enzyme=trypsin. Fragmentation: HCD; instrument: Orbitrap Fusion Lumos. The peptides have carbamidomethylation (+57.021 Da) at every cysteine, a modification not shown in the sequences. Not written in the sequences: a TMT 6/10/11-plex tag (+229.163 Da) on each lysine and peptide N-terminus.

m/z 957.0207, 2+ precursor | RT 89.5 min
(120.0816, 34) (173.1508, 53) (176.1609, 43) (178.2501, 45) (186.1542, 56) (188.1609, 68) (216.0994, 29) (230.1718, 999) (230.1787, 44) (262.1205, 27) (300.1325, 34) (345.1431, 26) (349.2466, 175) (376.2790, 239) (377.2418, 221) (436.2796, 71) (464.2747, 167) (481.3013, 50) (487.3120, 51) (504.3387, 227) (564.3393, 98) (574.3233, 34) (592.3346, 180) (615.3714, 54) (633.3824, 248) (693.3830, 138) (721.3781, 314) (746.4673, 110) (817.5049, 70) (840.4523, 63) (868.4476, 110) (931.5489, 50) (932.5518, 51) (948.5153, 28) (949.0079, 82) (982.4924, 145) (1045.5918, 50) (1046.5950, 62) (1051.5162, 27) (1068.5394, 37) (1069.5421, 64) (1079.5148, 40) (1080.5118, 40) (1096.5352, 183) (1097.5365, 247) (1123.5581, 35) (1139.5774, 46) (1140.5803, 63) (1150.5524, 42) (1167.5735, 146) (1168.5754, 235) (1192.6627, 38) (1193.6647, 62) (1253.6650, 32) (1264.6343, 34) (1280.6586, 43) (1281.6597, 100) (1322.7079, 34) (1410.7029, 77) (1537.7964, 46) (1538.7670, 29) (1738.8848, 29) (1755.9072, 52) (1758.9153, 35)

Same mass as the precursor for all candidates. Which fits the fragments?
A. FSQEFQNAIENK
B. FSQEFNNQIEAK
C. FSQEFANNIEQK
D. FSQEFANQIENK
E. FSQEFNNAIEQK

E

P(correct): 0.99
Fragment assignments:
120.08 immonium F
216.10 int. SQ
230.17 intact tag
262.12 int. FN
300.13 int. NNA
345.14 int. SQE
349.25 a1
376.28 y1
377.24 b1
436.28 a2
464.27 b2
487.31 y2-NH3
504.34 y2
564.34 a3
574.32 b3-H2O
592.33 b3
615.37 y3-H2O
633.38 y3
693.38 a4
721.38 b4
746.47 y4
817.50 y5
840.45 a5
868.45 b5
931.55 y6
932.55 y6 isotope
948.52 p-NH3++
982.49 b6
1045.59 y7
1046.60 y7 isotope
1068.54 a7
1079.51 b7-NH3
1080.51 b7-NH3 isotope
1096.54 b7
1097.54 b7 isotope
1139.58 a8
1140.58 a8 isotope
1150.55 b8-NH3
1167.57 b8
1192.66 y8
1280.66 b9